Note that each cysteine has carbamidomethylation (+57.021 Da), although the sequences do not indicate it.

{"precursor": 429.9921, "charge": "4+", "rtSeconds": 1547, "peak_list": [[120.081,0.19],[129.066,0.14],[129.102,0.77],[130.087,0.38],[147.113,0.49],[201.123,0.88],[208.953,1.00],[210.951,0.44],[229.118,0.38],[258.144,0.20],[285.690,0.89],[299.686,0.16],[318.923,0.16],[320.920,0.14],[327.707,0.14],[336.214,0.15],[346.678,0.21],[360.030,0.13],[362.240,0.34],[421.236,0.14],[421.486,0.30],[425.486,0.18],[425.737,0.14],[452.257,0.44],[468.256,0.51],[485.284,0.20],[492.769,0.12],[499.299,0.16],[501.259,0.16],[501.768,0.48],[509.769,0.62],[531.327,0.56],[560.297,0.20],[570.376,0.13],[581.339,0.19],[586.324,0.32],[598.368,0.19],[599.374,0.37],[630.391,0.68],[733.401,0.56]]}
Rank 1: KREALTN[Deamidated]GLSFHSKK
Probability correct: 0.99
Modified residues: deamidation on N7
Explained intensity: 45%
Backbone bonds with an ion: 8 of 14
Taxon: Homo sapiens
Observed mass: 1715.939 Da
Order not shown by the fragments: K1-A4, G8-L9, S10-F11, S13-K14
Fragment annotation: y1-H2O+ 129.102, y9++ 509.769, y6+ 733.401, b4-NH3+ 468.256, y1+ 147.113, y8++ 452.257, y1-NH3+ 130.087, y3+ 362.240, b4+ 485.284, internal GLS 258.144, y10++ 560.297, b5-NH3+ 581.339, b5+ 598.368, immonium F 120.081, precursor-H2O++++ 425.486, y4+ 499.299, b5++ 299.686, y9-NH3++ 501.259, precursor-NH3++++ 425.737, a5+ 570.376

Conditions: Sample source (organism): Homo sapiens. Conditions of this sample: strain: U2OS; extract: His10-SUMO-2 conjugate purification (denaturing). Proteins were digested with trypsin. Fragment ions were generated by HCD.